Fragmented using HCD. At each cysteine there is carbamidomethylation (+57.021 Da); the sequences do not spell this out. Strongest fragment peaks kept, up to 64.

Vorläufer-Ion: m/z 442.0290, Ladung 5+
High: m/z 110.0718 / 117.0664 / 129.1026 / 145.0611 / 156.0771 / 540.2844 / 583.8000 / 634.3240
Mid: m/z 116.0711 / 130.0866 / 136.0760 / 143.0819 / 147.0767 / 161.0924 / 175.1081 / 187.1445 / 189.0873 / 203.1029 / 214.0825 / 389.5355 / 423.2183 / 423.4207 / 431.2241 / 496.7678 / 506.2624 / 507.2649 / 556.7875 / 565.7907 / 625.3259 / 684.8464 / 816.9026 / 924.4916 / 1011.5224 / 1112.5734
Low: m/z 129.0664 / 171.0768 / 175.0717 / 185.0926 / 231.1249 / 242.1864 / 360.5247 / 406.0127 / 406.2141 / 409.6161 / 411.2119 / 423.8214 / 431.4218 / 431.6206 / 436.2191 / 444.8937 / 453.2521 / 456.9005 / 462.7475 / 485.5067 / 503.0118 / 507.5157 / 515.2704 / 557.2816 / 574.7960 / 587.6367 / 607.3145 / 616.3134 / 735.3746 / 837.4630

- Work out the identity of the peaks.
  m/z 110.0718: immonium H
m/z 117.0664: a2
m/z 136.0760: immonium Y
m/z 145.0611: b2
m/z 147.0767: int SS-CO
m/z 156.0771: y1
m/z 161.0924: int ST-CO
m/z 171.0768: int ST-H2O
m/z 175.0717: int SS
m/z 175.1081: int TT-CO
m/z 185.0926: int TT-H2O
m/z 189.0873: int ST
m/z 203.1029: int TT
m/z 214.0825: b3-H2O
m/z 242.1864: int IK
m/z 360.5247: y9 3+
m/z 389.5355: y10 3+
m/z 423.2183: y11 3+
m/z 453.2521: y7 2+
m/z 456.9005: y12 3+
m/z 496.7678: y8 2+
m/z 540.2844: y9 2+
m/z 574.7960: y10-H2O 2+
m/z 583.8000: y10 2+
m/z 587.6367: y15 3+
m/z 625.3259: y16 3+
m/z 634.3240: y11 2+
m/z 684.8464: y12 2+
m/z 735.3746: y13 2+
m/z 816.9026: y14 2+

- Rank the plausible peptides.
  GSSTIKYTTTSSSSRKSYKH
Est. probability: 0.99

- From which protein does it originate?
  Keratin, type II cytoskeletal 6A (KRT6A, P02538), residues 545 to 564; the same sequence is also encoded elsewhere (other genes: 2).

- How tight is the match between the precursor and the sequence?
  Expected m/z 442.0278; deviation +2.7 ppm.

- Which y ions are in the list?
  y1, y7, y8, y9, y10, y11, y12, y13, y14, y15 and y16.

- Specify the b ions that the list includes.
  b2.